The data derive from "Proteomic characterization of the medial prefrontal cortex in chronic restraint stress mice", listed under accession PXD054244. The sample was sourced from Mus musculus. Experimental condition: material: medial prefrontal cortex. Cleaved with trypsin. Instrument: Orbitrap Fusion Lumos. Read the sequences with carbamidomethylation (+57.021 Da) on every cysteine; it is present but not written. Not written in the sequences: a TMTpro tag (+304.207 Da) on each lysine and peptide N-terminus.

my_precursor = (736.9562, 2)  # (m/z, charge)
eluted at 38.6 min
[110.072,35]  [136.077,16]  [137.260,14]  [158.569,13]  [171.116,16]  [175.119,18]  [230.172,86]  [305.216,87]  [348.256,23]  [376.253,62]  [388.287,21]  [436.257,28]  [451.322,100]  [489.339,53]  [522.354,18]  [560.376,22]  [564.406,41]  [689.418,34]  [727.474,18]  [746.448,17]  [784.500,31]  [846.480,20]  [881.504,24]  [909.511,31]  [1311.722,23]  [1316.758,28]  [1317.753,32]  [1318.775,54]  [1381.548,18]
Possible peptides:
- ALAEGYLK: confident, 99%
Elemental formula: C56[13C]14H115N11[15N]4O18 | Precursor mass error: +5.6 ppm | Share of listed intensity explained: 57% | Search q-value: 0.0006 | Protein's organism: Mus musculus | Order not shown by the fragments: none
Labelled peaks: 136.08: immonium Y | 305.22: whole tag | 348.26: a1 | 376.25: b1 | 451.32: y1 | 489.34: b2 | 560.38: b3 | 564.41: y2 | 689.42: b4 | 727.47: y3 | 746.45: b5 | 784.50: y4 | 881.50: a6 | 909.51: b6